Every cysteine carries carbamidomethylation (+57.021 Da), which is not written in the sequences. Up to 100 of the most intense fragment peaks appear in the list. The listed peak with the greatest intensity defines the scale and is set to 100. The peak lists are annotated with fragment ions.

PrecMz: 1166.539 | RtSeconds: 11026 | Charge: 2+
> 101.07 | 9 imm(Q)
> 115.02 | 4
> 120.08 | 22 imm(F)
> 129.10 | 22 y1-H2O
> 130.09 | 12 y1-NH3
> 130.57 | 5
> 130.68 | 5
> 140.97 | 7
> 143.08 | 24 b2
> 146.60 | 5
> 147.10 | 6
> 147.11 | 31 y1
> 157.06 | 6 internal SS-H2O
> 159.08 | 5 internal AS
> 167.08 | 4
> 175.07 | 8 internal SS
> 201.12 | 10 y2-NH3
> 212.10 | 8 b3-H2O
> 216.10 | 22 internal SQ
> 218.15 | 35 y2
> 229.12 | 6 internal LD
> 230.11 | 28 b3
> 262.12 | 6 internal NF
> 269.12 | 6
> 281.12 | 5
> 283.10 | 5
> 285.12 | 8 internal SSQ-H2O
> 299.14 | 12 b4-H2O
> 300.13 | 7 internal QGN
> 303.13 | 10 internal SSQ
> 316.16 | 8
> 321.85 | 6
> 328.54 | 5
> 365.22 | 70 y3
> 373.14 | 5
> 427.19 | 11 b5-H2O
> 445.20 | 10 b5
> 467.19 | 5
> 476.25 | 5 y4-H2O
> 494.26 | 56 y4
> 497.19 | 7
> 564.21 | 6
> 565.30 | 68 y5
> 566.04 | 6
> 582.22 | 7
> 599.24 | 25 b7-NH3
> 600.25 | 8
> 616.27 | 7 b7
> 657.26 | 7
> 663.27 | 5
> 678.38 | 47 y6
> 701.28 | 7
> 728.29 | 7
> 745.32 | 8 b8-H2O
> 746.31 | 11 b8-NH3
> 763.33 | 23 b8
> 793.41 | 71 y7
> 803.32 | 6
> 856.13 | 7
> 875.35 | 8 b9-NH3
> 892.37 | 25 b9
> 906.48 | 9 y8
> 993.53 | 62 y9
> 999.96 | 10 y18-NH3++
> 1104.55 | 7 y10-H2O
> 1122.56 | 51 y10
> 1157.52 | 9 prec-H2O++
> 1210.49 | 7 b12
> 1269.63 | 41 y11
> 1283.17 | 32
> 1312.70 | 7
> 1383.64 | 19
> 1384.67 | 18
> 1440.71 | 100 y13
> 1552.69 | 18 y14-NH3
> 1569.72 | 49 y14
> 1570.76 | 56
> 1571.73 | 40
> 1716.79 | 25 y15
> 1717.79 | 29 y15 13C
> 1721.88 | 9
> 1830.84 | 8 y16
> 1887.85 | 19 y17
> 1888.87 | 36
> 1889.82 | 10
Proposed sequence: AASSQGNFEGNFESLDLAEFAK (99%)
Chemical formula: C102H150N26O37
Protein match: FUN14 domain-containing protein 2 (FUNDC2, Q9BWH2)
Protein positions: 40-61
Organism: Homo sapiens
Precursor neutral mass: 2331.063 Da
Order not fixed by the main ion series: S4-Q5, G10-N11

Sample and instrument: Sample origin: Homo sapiens. Recorded for this sample: method: Q Exactive, LC-MS/MS. Fragmentation | HCD.